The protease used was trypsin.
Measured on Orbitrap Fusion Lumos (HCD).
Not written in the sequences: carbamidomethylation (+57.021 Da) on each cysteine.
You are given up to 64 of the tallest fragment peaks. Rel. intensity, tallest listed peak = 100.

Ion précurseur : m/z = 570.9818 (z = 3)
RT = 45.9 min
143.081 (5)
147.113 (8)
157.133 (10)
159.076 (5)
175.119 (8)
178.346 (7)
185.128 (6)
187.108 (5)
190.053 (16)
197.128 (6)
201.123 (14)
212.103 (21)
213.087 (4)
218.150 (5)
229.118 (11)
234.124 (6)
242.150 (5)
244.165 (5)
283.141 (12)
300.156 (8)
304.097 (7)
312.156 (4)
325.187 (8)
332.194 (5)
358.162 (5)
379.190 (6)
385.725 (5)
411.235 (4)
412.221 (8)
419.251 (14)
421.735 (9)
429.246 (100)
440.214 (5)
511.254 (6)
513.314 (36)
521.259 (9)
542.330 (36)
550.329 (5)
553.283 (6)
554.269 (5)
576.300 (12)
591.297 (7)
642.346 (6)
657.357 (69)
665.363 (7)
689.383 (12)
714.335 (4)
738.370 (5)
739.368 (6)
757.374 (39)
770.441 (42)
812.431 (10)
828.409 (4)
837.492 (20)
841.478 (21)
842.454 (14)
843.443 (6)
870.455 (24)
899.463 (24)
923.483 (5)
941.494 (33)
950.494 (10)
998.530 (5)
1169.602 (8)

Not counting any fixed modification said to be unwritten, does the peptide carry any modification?
None.

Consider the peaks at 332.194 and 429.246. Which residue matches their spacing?
Gap: 97.052 | Match: proline (P) | Residue mass: 97.053

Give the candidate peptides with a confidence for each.
* VKDGLEDLALDIPNAK	99%

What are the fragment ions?
147.113 -> y1 | 157.133 -> internal LA-CO | 185.128 -> internal LA | 201.123 -> y2-NH3 | 212.103 -> internal PN | 218.150 -> y2 | 229.118 -> internal DL | 283.141 -> internal PNA | 300.156 -> internal GLE | 325.187 -> b3-H2O | 332.194 -> y3 | 358.162 -> internal LED | 379.190 -> b7²⁺ | 385.725 -> y7²⁺ | 411.235 -> y4-H2O | 412.221 -> y4-NH3 | 429.246 -> y4 | 440.214 -> internal DIPN | 542.330 -> y5 | 576.300 -> b11-H2O²⁺ | 642.346 -> b6 | 657.357 -> y6 | 739.368 -> b7-H2O | 757.374 -> b7 | 770.441 -> y7 | 841.478 -> y8 | 870.455 -> b8 | 923.483 -> b9-H2O | 941.494 -> b9 | 1169.602 -> b11